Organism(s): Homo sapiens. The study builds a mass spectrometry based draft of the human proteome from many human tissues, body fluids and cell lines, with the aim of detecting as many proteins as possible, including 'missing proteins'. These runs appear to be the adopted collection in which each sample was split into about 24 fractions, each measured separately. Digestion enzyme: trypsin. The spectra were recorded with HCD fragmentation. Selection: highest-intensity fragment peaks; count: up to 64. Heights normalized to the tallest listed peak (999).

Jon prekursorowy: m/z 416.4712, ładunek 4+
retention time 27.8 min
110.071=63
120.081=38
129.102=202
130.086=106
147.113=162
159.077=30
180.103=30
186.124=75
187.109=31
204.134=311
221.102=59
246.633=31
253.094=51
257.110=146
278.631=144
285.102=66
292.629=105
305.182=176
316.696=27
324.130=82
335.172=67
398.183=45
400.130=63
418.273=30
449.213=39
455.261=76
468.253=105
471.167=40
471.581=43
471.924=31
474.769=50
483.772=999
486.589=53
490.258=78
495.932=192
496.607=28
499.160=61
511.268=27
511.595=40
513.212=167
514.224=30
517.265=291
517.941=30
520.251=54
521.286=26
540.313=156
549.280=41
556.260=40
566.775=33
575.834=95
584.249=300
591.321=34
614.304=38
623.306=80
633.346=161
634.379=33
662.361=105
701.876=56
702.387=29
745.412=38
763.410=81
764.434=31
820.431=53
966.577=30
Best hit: IM(ox)HDAIGFRSTLTGK
How sure: 0.99
Formula: C72H119N21O22S | Cleavages seen: 11 of 14 | Protein: Bis(monoacylglycero)phosphate synthase CLN5 (CLN5, O75503) | Protein positions: 115-129 | Organism: Homo sapiens | Precursor neutral mass: 1661.856 Da
Peak assignments:
110.071=63 [H immonium]
120.081=38 [F immonium]
129.102=202 [y1-H2O]
130.086=106 [y1-NH3]
147.113=162 [y1]
159.077=30 [int(TG)]
180.103=30 [n/a]
186.124=75 [y2-H2O]
187.109=31 [y2-NH3]
204.134=311 [y2]
221.102=59 [n/a]
246.633=31 [n/a]
253.094=51 [int(HD)]
257.110=146 [b4++]
278.631=144 [n/a]
285.102=66 [int(M(ox)H)]
292.629=105 [b5++]
305.182=176 [y3]
316.696=27 [n/a]
324.130=82 [int(HDA)]
335.172=67 [n/a]
398.183=45 [b3]
400.130=63 [int(M(ox)HD)]
418.273=30 [n/a]
449.213=39 [b4-CH4SO]
455.261=76 [y8++]
468.253=105 [y13+++]
471.167=40 [int(M(ox)HDA)]
471.581=43 [n/a]
471.924=31 [n/a]
474.769=50 [y9-H2O++]
483.772=999 [y9++]
486.589=53 [n/a]
490.258=78 [n/a]
495.932=192 [n/a]
496.607=28 [n/a]
499.160=61 [n/a]
511.268=27 [n/a]
511.595=40 [n/a]
513.212=167 [b4]
514.224=30 [n/a]
517.265=291 [y14+++]
517.941=30 [n/a]
520.251=54 [b5-CH4SO]
521.286=26 [n/a]
540.313=156 [y10++]
549.280=41 [n/a]
556.260=40 [n/a]
566.775=33 [n/a]
575.834=95 [y11++]
584.249=300 [b5]
591.321=34 [n/a]
614.304=38 [b11-H2O++]
623.306=80 [b11++]
633.346=161 [y12++]
634.379=33 [n/a]
662.361=105 [n/a]
701.876=56 [y13++]
702.387=29 [n/a]
745.412=38 [n/a]
763.410=81 [n/a]
764.434=31 [n/a]
820.431=53 [n/a]
966.577=30 [n/a]